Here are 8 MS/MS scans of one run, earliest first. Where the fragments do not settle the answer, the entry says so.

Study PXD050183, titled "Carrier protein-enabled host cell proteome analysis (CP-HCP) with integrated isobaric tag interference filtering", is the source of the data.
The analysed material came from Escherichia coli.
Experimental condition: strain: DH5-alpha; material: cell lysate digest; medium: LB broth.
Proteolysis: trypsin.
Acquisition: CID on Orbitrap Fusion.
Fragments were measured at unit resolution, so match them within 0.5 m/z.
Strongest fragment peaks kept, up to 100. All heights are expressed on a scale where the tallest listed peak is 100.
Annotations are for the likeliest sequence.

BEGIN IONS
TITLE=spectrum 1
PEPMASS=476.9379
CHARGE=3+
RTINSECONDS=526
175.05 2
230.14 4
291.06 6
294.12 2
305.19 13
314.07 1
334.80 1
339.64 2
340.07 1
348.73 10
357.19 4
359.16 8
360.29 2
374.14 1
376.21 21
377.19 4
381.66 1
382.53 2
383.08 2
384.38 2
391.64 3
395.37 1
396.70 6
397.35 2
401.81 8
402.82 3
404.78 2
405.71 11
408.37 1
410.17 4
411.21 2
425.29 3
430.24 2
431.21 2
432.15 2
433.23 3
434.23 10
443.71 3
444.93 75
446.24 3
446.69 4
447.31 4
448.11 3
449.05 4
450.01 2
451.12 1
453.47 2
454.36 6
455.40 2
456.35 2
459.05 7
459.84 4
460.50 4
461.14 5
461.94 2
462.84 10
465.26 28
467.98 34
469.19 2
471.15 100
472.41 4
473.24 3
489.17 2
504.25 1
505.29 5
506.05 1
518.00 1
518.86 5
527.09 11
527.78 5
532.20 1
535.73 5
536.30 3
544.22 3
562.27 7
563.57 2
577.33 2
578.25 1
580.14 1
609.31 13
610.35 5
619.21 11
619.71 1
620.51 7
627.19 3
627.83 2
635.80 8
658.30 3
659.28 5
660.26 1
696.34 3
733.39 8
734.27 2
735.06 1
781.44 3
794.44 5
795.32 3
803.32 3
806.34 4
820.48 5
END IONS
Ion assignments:
m/z 376.21: y1 +K(tmt)
m/z 505.29: y2 +E
m/z 562.27: y3 +G
m/z 619.21: y4 +G
m/z 733.39: y5 +N
m/z 820.48: y6 +S
m/z 535.73: y8^2 +IH
m/z 359.16: b1 +(tmt)-E
m/z 609.31: b3 +IH
m/z 305.19: b3^2
m/z 696.34: b4 +S
m/z 348.73: b4^2
m/z 405.71: b5^2 +N
m/z 434.23: b6^2 +G
m/z 462.84: b7^2 +G
m/z 401.81: y6-18^2
m/z 471.15: prec-18^3
m/z 360.29: b1+i
m/z 377.19: y1+i
m/z 610.35: b3+i
m/z 734.27: y5+i
Best match: (tmt)-EIHSNGGEK(tmt) - 0.99
Mods: a TMT 6/10/11-plex tag on the N-terminus and a TMT 6/10/11-plex tag on K9
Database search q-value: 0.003
Observed mass: 1427.792 Da
Order not fixed by the main ion series: I2-H3

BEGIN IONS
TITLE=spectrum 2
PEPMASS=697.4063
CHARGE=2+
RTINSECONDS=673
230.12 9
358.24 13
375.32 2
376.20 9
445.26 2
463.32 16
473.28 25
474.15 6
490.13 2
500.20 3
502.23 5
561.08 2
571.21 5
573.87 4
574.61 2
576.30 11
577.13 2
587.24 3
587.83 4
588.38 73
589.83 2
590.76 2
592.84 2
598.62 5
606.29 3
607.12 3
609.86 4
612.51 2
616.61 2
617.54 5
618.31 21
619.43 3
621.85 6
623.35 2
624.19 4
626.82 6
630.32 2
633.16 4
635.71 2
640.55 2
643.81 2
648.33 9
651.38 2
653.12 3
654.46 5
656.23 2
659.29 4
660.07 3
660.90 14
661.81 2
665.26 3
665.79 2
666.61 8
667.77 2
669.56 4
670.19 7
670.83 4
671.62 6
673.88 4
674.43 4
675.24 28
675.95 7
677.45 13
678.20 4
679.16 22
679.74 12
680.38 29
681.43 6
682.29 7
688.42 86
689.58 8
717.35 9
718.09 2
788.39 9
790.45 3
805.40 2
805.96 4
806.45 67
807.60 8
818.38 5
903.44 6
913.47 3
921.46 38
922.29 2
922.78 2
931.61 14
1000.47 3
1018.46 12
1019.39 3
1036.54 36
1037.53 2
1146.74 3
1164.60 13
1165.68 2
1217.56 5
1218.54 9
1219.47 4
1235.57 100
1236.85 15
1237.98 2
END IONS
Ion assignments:
m/z 376.20: y1 +K(tmt)
m/z 463.32: y2 +S
m/z 576.30: y3 +L
m/z 677.45: y4 +T
m/z 806.45: y5 +E
m/z 921.46: y6 +D
m/z 1036.54: y7 +D
m/z 358.24: b1 +(tmt)-K
m/z 473.28: b2 +D
m/z 588.38: b3 +D
m/z 717.35: b4 +E
m/z 818.38: b5 +T
m/z 931.61: b6 +L
m/z 1018.46: b7 +S
m/z 788.39: y5-18
m/z 571.21: b3-17
m/z 913.47: b6-18
m/z 1000.47: b7-18
m/z 790.45: a5
m/z 688.42: prec-18^2
m/z 474.15: b2+i
m/z 577.13: y3+i
m/z 807.60: y5+i
m/z 922.29: y6+i
m/z 1019.39: b7+i
m/z 1037.53: y7+i
Best match: (tmt)-KDDETLSK(tmt) - 0.55 or K(tmt)DDETLSK(tmt) - 0.45
Observed mass: 1392.798 Da

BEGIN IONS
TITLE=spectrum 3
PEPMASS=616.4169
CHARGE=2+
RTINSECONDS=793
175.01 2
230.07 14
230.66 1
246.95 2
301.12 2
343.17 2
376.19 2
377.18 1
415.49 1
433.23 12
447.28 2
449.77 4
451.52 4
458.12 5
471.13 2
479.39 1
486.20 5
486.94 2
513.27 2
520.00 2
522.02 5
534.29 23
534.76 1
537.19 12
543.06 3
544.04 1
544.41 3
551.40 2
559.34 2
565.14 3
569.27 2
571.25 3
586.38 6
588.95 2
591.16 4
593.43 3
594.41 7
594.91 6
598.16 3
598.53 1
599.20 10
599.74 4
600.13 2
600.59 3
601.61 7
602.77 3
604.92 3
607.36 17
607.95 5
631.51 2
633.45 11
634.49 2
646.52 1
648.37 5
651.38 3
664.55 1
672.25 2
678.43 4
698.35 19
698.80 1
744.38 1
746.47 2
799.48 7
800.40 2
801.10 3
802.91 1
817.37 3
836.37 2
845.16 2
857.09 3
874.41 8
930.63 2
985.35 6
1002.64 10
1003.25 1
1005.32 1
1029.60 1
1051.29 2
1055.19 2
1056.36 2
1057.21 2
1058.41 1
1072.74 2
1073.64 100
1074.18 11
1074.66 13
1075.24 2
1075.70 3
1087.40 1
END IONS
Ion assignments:
m/z 376.19: y1 +K(tmt)
m/z 433.23: y2 +G
m/z 534.29: y3 +T
m/z 633.45: y4 +V
m/z 746.47: y5 +I
m/z 817.37: y6 +A
m/z 874.41: y7 +G
m/z 486.20: b3 +K(tmt)GA
m/z 599.20: b4 +I
m/z 698.35: b5 +V
m/z 458.12: a3
m/z 607.36: prec-18^2
m/z 634.49: y4+i
Best match: K(tmt)GAIVTGK(tmt) - 0.80 or (tmt)-KGAIVTGK(tmt) - 0.10
Observed mass: 1230.819 Da

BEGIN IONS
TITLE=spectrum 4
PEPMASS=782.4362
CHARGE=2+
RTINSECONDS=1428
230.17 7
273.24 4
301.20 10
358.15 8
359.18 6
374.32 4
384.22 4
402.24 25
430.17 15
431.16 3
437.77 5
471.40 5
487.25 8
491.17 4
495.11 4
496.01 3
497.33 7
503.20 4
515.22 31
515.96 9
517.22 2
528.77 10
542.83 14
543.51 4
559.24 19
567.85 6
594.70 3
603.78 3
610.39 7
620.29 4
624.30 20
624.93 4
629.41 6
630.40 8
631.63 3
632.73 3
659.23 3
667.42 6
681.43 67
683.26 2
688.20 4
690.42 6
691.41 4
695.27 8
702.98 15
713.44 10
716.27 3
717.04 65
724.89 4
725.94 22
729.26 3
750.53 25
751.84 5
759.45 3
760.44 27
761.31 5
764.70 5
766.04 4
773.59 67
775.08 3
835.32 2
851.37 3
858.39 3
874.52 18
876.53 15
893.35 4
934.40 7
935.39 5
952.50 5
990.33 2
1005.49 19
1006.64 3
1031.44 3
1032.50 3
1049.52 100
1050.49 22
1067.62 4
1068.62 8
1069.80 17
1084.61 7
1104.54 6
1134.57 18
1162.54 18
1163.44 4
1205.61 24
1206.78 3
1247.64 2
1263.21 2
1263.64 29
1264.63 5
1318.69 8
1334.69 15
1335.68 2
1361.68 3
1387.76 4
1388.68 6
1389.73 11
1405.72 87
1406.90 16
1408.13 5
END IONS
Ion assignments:
m/z 359.18: y3 +IAR
m/z 430.17: y4 +A
m/z 559.24: y5 +E
m/z 851.37: y7 +YE
m/z 952.50: y8 +T
m/z 1049.52: y9 +P
m/z 1162.54: y10 +L
m/z 1263.64: y11 +T
m/z 301.20: b1 +(tmt)-A
m/z 402.24: b2 +T
m/z 515.22: b3 +L
m/z 713.44: b5 +PT
m/z 876.53: b6 +Y
m/z 1005.49: b7 +E
m/z 1134.57: b8 +E
m/z 1205.61: b9 +A
m/z 1318.69: b10 +I
m/z 1389.73: b11 +A
m/z 934.40: y8-18
m/z 1031.44: y9-18
m/z 1032.50: y9-17
m/z 384.22: b2-18
m/z 497.33: b3-18
m/z 695.27: b5-18
m/z 858.39: b6-18
m/z 273.24: a1
m/z 374.32: a2
m/z 487.25: a3
m/z 773.59: prec-18^2
m/z 431.16: y4+i
m/z 1006.64: b7+i
m/z 1050.49: y9+i
m/z 1163.44: y10+i
m/z 1206.78: b9+i
m/z 1264.63: y11+i
Best match: (tmt)-ATLPTYEEAIAR - 0.99
Mods: a TMT 6/10/11-plex tag on the N-terminus
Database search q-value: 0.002
Observed mass: 1562.858 Da
Order not fixed by the main ion series: none

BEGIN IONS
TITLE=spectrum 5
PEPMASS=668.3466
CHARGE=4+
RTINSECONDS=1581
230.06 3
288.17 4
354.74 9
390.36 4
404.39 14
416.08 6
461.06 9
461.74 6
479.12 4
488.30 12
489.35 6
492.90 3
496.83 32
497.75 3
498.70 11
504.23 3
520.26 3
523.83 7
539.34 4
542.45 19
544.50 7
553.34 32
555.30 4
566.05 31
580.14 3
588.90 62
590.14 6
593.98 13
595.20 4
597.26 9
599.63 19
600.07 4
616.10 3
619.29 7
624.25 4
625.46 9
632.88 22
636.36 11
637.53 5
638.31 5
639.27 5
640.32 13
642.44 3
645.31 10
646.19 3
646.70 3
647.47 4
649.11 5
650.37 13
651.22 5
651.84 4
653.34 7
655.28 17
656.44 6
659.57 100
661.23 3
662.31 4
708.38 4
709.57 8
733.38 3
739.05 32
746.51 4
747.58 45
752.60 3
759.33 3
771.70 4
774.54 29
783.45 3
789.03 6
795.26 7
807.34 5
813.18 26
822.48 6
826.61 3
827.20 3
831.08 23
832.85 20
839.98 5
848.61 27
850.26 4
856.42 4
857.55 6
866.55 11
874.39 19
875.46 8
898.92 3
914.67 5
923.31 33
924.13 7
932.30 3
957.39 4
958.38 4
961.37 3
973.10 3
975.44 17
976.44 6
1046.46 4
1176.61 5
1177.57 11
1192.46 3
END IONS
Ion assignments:
m/z 288.17: y2 +LR
m/z 416.08: y3 +Q
m/z 645.31: y5 +TQ
m/z 759.33: y6 +N
m/z 874.39: y7 +N(deam)
m/z 975.44: y8 +T
m/z 488.30: y8^2
m/z 1046.46: y9 +A
m/z 1177.57: y10 +M
m/z 783.45: y14^2
m/z 708.38: b4
m/z 354.74: b4^2
m/z 807.34: b5 +V
m/z 404.39: b5^2
m/z 496.83: b7^2 +NA
m/z 553.34: b8^2 +I
m/z 1176.61: b9 +A
m/z 588.90: b9^2
m/z 747.58: b12^2 +PGY
m/z 813.18: b13^2 +M
m/z 848.61: b14^2 +A
m/z 856.42: y7-18
m/z 774.54: y14-18^2
m/z 831.08: y15-18^2
m/z 866.55: y16-18^2
m/z 646.19: y5+i
m/z 976.44: y8+i
Best match: (tmt)-HNINVNAIAPGYMATN(deam)NTQQLR - 0.65 or (tmt)-HNINVNAIAPGYMATNN(deam)TQQLR - 0.30
Observed mass: 2669.357 Da

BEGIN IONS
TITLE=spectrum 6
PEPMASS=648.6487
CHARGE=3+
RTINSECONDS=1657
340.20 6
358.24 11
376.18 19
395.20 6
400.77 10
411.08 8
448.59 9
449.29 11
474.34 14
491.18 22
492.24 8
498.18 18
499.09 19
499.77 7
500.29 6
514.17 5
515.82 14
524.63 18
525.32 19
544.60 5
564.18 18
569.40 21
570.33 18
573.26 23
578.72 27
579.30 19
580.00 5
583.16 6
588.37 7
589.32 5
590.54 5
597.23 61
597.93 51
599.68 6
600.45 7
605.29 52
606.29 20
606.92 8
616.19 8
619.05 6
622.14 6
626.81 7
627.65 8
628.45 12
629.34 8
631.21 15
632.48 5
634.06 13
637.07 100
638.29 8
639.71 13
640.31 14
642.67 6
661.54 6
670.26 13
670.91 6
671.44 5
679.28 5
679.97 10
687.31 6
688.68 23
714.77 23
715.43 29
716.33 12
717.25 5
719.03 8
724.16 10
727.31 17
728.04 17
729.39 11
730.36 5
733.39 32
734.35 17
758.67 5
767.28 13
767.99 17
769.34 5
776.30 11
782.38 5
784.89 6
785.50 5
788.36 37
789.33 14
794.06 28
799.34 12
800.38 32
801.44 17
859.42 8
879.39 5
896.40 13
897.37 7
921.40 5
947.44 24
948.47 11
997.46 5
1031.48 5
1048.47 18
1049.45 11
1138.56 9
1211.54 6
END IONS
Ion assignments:
m/z 340.20: y3 +LAH
m/z 411.08: y4 +A
m/z 498.18: y5 +S
m/z 569.40: y6 +A
m/z 670.26: y7 +T
m/z 799.34: y8 +E
m/z 578.72: y11^2 +PME
m/z 687.31: b4
m/z 788.36: b5 +T
m/z 767.28: b12^2
m/z 859.42: b14^2 +AL
m/z 794.06: b13-18^2
m/z 573.26: b3 or b8^2
m/z 789.33: b5+i
Best match: (tmt)-VDENTPMEETASALAH - 0.90
Mods: a TMT 6/10/11-plex tag on the N-terminus
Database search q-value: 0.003
Observed mass: 1942.924 Da
Order not fixed by the main ion series: V1-N4, P6-E8, A15-H16

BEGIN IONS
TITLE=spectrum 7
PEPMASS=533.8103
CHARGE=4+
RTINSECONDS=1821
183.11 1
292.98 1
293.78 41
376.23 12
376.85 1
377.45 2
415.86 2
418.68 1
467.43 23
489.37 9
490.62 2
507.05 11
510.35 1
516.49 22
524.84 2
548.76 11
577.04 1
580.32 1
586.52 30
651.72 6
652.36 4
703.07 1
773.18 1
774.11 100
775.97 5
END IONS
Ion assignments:
m/z 376.23: y1 +K(tmt)
m/z 489.37: y2 +L
m/z 586.52: y3 +P
m/z 293.78: y3^2
m/z 415.86: y5^2 +PF
m/z 651.72: b9^2
m/z 467.43: b10^3 +P
m/z 774.11: b11^2 +F
m/z 516.49: b11^3
m/z 548.76: b12^3 +P
m/z 507.05: y7-17^2
Best match: SNK(tmt)PFHYQAPFPLK(tmt) - 0.90
Mods: a TMT 6/10/11-plex tag on K3 and a TMT 6/10/11-plex tag on K14
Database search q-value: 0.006
Observed mass: 2131.212 Da
Order not fixed by the main ion series: S1-A9

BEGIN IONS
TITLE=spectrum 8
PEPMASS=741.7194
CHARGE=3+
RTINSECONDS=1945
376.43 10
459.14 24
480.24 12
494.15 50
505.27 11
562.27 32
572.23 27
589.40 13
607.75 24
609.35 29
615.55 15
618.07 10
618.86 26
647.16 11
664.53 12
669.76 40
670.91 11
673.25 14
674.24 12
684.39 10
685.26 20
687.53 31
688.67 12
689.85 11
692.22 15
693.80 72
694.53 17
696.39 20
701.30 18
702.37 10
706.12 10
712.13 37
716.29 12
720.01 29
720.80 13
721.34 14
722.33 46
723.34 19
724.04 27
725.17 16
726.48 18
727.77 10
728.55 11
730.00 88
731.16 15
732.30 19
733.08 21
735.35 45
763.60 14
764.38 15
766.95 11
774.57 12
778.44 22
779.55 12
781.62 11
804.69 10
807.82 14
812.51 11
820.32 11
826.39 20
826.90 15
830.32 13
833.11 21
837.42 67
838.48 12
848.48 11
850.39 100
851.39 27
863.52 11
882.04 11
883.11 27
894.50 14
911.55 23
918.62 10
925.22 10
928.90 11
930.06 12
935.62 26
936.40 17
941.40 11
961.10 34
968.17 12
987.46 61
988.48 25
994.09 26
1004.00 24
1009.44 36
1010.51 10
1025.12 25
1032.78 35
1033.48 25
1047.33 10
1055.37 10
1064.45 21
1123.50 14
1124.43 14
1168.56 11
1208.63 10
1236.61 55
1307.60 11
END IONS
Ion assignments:
m/z 459.14: y4
m/z 572.23: y5 +L
m/z 735.35: y6 +Y
m/z 850.39: y7 +D
m/z 987.46: y8 +H
m/z 494.15: y8^2
m/z 607.75: y10^2 +NL
m/z 693.80: y12^2 +GD
m/z 807.82: y14^2 +IN(deam)
m/z 928.90: y16^2 +IE
m/z 480.24: b2 +(tmt)-HI
m/z 609.35: b3 +E
m/z 722.33: b4 +I
m/z 837.42: b5 +N(deam)
m/z 894.50: b6 +G
m/z 1009.44: b7 +D
m/z 505.27: b7^2
m/z 1123.50: b8 +N
m/z 562.27: b8^2
m/z 1236.61: b9 +L
m/z 618.86: b9^2
m/z 687.53: b10^2 +H
m/z 826.39: b12^2 +DY
m/z 883.11: b13^2 +L
m/z 911.55: b14^2 +G
m/z 961.10: b15^2 +V
m/z 1025.12: b16^2 +Q
m/z 723.34: b4+i
m/z 838.48: b5+i
m/z 851.39: y7+i
m/z 988.48: y8+i
m/z 1010.51: b7+i
Best match: (tmt)-HIEIN(deam)GDNLHDYLGVQR - 0.98
Mods: a TMT 6/10/11-plex tag on the N-terminus and deamidation on N5
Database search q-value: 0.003
Observed mass: 2222.136 Da
Order not fixed by the main ion series: none